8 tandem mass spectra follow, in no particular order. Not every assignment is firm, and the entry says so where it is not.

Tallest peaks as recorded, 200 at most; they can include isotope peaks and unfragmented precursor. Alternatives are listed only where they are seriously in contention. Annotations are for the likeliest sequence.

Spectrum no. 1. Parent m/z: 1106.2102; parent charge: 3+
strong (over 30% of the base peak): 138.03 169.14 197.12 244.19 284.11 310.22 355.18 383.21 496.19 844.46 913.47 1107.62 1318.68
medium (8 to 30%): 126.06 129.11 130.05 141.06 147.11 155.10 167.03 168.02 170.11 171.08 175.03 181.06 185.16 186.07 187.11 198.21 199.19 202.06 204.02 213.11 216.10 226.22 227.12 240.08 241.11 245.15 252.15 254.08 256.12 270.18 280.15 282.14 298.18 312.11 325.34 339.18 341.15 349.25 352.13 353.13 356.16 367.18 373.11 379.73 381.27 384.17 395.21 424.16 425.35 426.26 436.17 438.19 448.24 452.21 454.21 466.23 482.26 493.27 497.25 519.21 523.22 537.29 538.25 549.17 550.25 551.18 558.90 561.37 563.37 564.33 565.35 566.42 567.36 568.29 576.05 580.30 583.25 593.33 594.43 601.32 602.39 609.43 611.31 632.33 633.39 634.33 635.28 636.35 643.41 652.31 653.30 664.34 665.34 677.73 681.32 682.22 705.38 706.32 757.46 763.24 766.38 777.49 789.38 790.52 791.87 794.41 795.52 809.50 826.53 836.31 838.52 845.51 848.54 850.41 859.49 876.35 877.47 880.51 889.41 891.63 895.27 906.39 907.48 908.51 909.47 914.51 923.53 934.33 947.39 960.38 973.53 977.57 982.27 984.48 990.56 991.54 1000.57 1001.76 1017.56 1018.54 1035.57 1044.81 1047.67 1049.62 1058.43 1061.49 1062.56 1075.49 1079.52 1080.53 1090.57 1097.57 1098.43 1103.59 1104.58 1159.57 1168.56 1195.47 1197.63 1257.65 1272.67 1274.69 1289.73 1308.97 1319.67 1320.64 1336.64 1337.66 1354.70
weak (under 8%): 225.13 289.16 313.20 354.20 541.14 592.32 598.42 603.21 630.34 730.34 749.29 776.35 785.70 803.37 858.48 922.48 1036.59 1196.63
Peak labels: no assignments
Proposed peptide: none found
Observed mass: 3315.609 Da

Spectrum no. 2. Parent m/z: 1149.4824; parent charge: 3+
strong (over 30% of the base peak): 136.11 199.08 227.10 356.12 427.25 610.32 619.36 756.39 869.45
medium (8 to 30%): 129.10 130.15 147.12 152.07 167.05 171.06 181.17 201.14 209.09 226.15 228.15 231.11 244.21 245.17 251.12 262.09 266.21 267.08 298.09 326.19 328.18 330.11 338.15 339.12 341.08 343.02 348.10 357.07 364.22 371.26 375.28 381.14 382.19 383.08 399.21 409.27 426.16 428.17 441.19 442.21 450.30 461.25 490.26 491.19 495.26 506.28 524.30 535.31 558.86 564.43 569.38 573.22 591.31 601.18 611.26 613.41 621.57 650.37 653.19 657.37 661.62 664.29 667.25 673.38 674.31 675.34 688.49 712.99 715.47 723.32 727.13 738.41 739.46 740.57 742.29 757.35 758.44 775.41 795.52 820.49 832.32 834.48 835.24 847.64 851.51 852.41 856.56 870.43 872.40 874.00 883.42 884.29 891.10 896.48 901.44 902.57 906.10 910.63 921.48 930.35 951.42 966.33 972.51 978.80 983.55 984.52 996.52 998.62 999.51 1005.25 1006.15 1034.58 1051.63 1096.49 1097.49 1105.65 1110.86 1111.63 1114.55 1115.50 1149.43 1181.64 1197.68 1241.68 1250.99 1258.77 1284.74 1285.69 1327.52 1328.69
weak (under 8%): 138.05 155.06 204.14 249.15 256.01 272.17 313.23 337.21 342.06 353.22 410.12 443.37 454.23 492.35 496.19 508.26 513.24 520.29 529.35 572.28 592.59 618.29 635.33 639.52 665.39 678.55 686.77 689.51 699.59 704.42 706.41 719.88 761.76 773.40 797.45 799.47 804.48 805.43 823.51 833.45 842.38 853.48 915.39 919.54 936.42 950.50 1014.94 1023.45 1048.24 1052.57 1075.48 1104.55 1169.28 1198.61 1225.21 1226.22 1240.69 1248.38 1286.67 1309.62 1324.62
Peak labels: y1-H2O at 129.10, y1-NH3 at 130.15, y1 at 147.12, a2 at 199.08, b2-H2O at 209.09, b2 at 227.10, y2-H2O at 244.21, y2 at 262.09, a3 at 328.18, b3-H2O at 338.15, b3 at 356.12, b3 13C at 357.07, y3 at 375.28, b4 at 427.25, b4 13C at 428.17, y4 at 490.26, y4 13C at 491.19, b5 at 524.30, y5 at 619.36, b6 at 653.19, y6-H2O at 738.41, y6 at 756.39, y6 13C at 757.35, y7-NH3 at 852.41, y7-NH3 13C at 853.48, y7 at 869.45, y7 13C at 870.43, b16-H3PO4++ at 883.42, y8 at 983.55, y8 13C at 984.52, a10 at 1104.55, b10-H2O at 1114.55, y10 at 1197.68, y10 13C at 1198.61, b23-H3PO4++ at 1240.69, y11 at 1284.74, y11 13C at 1285.69
Proposed peptide: [-17.0265]-QDEAPEVDKHS[+79.9663]GS[+79.9663]PENLGESTLNIHEDLDK
Chance of being right: 0.55
Other possibilities: [-17.0265]-QDEAPEVDKHSGS[+79.9663]PENLGES[+79.9663]TLNIHEDLDK (0.25); [-17.0265]-QDEAPEVDKHS[+79.9663]GSPENLGES[+79.9663]TLNIHEDLDK (0.10); [-17.0265]-QDEAPEVDKHSGS[+79.9663]PENLGEST[+79.9663]LNIHEDLDK (0.05)
Protein's organism: Mus musculus | Observed mass: 3445.425 Da

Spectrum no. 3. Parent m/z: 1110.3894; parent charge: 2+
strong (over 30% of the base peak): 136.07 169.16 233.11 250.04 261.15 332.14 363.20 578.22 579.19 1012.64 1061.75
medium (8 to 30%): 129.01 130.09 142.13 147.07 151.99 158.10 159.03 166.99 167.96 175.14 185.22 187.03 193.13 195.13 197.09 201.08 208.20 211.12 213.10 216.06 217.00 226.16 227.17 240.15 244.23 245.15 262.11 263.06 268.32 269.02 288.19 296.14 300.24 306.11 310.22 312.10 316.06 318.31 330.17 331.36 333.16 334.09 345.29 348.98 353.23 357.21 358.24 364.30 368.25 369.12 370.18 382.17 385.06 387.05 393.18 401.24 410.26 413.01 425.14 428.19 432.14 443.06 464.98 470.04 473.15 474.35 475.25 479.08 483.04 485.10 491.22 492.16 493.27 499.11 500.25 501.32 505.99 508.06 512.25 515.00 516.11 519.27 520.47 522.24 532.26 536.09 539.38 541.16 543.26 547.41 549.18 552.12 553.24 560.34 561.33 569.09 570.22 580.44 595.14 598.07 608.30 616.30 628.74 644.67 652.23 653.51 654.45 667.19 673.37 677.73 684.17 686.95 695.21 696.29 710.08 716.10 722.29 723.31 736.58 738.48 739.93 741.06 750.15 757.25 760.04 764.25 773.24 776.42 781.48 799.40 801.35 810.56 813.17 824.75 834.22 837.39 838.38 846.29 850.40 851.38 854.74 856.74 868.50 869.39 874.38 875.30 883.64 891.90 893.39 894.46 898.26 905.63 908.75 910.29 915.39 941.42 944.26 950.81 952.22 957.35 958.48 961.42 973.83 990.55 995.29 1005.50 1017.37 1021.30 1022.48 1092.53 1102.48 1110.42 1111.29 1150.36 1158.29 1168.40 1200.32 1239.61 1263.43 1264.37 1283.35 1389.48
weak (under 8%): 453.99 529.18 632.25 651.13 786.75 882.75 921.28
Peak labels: y1 at 147.07, a2 at 233.11, b2 at 261.15, y2 at 262.11, b3 at 332.14, y3 at 363.20, y3 13C at 364.30, y4 at 491.22, y5 at 578.22, y5 13C at 579.19, y12-H3PO4++ at 632.25, y8 at 893.39, y8 13C at 894.46, y9 at 1022.48
Proposed peptide: M[+15.9949]LAES[+79.9663]DDS[+79.9663]GDEESVSQTDK via the M+1 peak
Chance of being right: 0.99
Other possibilities: none
Calculated monoisotopic mass: 2217.7546 Da | Explained intensity: 17% | Protein's organism: Mus musculus | Observed mass: 2218.764 Da (M+1 peak)

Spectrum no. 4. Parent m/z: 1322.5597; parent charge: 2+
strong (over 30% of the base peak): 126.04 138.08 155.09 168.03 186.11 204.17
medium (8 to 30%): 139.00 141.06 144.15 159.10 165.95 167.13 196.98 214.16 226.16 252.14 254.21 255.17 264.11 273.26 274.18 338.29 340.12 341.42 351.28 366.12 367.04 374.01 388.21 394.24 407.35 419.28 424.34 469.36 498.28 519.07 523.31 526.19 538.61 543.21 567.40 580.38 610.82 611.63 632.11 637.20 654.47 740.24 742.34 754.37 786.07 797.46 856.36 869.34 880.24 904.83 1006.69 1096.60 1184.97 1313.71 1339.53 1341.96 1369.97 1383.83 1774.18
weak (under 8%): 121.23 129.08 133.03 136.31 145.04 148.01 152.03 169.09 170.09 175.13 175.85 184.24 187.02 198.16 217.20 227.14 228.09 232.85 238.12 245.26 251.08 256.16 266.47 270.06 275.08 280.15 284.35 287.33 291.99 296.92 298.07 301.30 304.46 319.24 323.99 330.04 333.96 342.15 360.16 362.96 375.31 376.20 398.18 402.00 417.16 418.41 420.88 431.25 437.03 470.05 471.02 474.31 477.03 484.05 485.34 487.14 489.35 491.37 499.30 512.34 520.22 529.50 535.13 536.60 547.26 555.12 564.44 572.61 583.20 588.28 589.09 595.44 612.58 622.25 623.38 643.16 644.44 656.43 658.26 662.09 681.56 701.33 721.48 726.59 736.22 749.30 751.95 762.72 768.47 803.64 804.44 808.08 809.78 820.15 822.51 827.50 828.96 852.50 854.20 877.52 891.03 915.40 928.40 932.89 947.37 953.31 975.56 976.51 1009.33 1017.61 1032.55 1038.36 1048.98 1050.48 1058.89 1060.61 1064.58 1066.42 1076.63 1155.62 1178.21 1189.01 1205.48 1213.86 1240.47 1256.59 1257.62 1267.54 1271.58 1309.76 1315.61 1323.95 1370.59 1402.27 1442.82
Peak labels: no assignments
Proposed peptide: no peptide assigned
Observed mass: 2643.105 Da

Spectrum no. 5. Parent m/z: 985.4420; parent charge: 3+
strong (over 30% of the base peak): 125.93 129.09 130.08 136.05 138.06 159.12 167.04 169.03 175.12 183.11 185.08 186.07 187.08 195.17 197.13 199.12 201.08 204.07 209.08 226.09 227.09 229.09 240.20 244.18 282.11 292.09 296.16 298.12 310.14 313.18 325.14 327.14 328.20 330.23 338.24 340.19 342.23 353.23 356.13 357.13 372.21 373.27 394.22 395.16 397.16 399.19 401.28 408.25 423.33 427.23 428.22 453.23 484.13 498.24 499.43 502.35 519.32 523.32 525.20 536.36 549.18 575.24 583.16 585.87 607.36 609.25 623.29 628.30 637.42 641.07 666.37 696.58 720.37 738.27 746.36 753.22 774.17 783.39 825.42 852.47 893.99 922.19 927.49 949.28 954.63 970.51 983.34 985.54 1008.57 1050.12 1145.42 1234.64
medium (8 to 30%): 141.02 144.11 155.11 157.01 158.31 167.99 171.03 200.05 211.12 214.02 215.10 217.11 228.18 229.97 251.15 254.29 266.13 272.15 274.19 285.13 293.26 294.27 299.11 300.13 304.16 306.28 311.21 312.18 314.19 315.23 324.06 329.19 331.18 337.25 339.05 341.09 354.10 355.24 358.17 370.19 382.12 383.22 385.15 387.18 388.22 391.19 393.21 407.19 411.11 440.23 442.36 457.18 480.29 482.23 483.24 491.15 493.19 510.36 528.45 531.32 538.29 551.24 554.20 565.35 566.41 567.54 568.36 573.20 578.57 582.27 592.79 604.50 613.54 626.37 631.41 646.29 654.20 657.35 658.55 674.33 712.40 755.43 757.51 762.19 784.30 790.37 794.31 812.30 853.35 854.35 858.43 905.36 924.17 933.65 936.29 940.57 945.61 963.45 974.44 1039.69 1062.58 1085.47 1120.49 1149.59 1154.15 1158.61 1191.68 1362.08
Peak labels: no assignments
Proposed peptide: unknown
Observed mass: 2953.304 Da

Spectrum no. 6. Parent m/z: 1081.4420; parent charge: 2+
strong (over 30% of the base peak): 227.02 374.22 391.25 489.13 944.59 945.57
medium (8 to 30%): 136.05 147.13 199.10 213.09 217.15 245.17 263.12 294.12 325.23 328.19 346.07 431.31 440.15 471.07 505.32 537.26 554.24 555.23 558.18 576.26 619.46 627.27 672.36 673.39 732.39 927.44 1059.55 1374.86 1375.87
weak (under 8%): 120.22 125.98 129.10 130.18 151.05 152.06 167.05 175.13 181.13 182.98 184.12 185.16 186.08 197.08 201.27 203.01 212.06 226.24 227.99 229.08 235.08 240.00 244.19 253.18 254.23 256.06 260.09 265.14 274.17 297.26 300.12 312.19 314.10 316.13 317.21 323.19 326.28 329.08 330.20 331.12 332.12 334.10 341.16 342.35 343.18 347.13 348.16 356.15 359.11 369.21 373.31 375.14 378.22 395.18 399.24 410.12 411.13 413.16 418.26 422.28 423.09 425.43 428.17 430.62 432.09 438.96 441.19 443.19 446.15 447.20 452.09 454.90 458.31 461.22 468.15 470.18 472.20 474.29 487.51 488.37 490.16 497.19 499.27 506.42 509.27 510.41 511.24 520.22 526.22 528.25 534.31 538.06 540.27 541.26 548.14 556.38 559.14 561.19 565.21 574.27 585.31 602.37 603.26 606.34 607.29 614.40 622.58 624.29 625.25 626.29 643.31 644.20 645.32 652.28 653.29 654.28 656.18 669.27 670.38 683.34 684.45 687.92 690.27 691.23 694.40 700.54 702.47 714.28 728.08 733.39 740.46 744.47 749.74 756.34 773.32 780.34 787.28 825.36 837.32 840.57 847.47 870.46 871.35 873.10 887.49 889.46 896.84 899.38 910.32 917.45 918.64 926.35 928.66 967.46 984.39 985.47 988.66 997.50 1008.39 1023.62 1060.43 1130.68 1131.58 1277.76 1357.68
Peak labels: y1 at 147.13, b2-H3PO4 at 227.02, y2 at 294.12, b2 at 325.23, b3-H3PO4 at 374.22, b3-H3PO4 13C at 375.14, y3 at 391.25, b4-H3PO4 at 489.13, b4-H3PO4 13C at 490.16, y4 at 505.32, b5-H3PO4 at 576.26, y5 at 619.46, b5-H2O at 656.18, b6-H3PO4 at 690.27, y6 at 732.39, y6 13C at 733.39, b7-H3PO4 at 787.28, y7 at 847.47, y8-NH3 at 927.44, y8 at 944.59, y8 13C at 945.57, y9 at 1059.55, y9 13C at 1060.43, y10 at 1130.68, y10 13C at 1131.58, y12 at 1374.86, y12 13C at 1375.87
Proposed peptide: [+42.0106]-S[+79.9663]DFDSNPFADPDLNNPFK
Chance of being right: 0.95
Other possibilities: [+42.0106]-SDFDS[+79.9663]NPFADPDLNNPFK (0.05)
Calculated monoisotopic mass: 2160.8677 Da | Error: +0.8 ppm | Explained intensity: 36% | Protein's organism: Mus musculus | Observed mass: 2160.869 Da

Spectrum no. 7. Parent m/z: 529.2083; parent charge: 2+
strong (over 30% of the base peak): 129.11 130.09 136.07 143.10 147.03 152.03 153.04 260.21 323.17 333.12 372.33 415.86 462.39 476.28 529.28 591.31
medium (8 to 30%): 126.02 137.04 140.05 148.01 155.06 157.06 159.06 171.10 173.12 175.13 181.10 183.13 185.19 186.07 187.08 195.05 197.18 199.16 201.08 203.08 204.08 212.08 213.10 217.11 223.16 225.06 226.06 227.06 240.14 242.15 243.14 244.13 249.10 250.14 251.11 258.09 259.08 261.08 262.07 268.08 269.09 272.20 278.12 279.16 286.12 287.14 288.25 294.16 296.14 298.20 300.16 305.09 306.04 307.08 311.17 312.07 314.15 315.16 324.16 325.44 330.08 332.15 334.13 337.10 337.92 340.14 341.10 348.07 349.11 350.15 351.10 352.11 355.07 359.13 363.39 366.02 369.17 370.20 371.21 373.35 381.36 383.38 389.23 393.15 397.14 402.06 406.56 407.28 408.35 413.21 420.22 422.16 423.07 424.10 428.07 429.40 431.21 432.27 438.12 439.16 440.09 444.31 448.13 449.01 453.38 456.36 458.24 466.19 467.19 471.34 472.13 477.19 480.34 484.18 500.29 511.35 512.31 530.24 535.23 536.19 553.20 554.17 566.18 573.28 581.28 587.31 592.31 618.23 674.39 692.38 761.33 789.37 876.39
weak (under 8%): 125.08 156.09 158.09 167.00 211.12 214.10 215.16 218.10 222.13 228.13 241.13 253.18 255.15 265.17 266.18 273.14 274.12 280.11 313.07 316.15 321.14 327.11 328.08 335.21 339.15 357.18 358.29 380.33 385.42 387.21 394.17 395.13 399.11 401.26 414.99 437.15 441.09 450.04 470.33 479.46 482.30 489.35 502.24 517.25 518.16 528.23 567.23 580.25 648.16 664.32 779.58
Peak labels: b2-H3PO4 at 199.16, y2 at 260.21, b2-H2O at 279.16, b3-H3PO4 at 369.17, y3 at 389.23, y7-H3PO4++ at 415.86, a3 at 439.16, y4 at 476.28, y4 13C at 477.19, b4-H3PO4 at 484.18, y5 at 591.31, y5 13C at 592.31, y6 at 761.33
Proposed peptide: ES[+79.9663]K[+42.0106]DSEAK[+42.0106]
Chance of being right: 0.90
Other possibilities: ESK[+42.0106]DS[+79.9663]EAK[+42.0106] (0.05)
Calculated monoisotopic mass: 1056.4013 Da | Error: +0.8 ppm | Explained intensity: 15% | Protein's organism: Mus musculus | Observed mass: 1056.402 Da

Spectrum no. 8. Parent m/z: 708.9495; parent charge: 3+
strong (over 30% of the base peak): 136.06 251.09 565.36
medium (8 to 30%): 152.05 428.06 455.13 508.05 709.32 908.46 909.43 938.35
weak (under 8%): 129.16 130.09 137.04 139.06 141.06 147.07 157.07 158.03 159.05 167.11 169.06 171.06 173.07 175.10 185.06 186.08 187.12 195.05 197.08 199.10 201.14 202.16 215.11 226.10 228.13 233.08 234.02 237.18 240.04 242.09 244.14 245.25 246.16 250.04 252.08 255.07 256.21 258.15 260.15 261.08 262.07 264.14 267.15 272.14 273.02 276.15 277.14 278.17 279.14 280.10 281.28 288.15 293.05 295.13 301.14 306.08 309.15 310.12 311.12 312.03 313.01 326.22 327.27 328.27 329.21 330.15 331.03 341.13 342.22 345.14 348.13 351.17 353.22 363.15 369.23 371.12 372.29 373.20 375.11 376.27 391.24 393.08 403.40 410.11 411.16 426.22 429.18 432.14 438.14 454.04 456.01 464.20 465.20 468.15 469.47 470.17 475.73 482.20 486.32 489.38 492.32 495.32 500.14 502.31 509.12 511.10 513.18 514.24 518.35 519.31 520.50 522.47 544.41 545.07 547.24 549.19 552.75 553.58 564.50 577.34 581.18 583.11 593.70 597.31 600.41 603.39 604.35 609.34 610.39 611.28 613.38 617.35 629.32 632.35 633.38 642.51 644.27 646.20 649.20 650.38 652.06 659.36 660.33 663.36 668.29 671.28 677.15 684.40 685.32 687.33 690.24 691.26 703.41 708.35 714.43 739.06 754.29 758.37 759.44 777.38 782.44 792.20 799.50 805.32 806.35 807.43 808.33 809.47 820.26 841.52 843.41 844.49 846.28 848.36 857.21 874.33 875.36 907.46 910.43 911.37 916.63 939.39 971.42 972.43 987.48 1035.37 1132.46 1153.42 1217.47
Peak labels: immonium Y at 136.06, y1 at 147.07, a2 at 251.09, b2 at 279.14, b3 at 393.08, b4 at 464.20, y8 at 938.35, y8 13C at 939.39, y9 at 1035.37
Proposed peptide: DYNASASTIS[+79.9663]PPSSM[+15.9949]EEDK
Chance of being right: 0.90
Other possibilities: DYNASAST[+79.9663]ISPPSSM[+15.9949]EEDK (0.05)
Calculated monoisotopic mass: 2123.8242 Da | Error: +1.1 ppm | Explained intensity: 14% | Protein's organism: Mus musculus | Observed mass: 2123.827 Da

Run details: The material is from Mus musculus. Source instrument: Orbitrap Fusion Lumos. Expect fragment mass errors of up to 0.5 m/z.